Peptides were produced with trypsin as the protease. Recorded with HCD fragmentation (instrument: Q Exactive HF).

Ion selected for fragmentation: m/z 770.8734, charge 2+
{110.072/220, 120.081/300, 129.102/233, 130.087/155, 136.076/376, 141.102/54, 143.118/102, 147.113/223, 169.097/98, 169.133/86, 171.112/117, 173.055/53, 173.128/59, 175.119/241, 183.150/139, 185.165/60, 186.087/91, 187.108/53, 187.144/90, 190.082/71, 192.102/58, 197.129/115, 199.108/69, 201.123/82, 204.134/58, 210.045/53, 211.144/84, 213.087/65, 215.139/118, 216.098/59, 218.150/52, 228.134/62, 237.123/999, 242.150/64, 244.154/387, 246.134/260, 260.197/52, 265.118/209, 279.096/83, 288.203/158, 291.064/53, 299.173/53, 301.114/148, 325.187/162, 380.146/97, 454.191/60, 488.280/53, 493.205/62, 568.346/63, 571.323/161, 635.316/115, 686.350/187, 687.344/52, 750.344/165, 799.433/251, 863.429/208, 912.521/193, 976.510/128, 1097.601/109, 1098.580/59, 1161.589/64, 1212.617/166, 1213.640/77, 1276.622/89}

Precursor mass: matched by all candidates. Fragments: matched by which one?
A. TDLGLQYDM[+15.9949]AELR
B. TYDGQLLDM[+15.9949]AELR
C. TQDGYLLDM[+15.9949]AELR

It is B, TYDGQLLDM[+15.9949]AELR.

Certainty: very high, 99%
Peak assignments:
175.119 → y1
288.203 → y2
488.280 → y4
635.316 → y5
750.344 → y6
863.429 → y7
976.510 → y8
1161.589 → y10
1276.622 → y11
265.118 → b2
380.146 → b3
571.323 → y5-CH4SO
686.350 → y6-CH4SO
799.433 → y7-CH4SO
912.521 → y8-CH4SO
1097.601 → y10-CH4SO
1212.617 → y11-CH4SO
237.123 → a2
299.173 → int. GQL
301.114 → int. DGQ
136.076 → imm. Y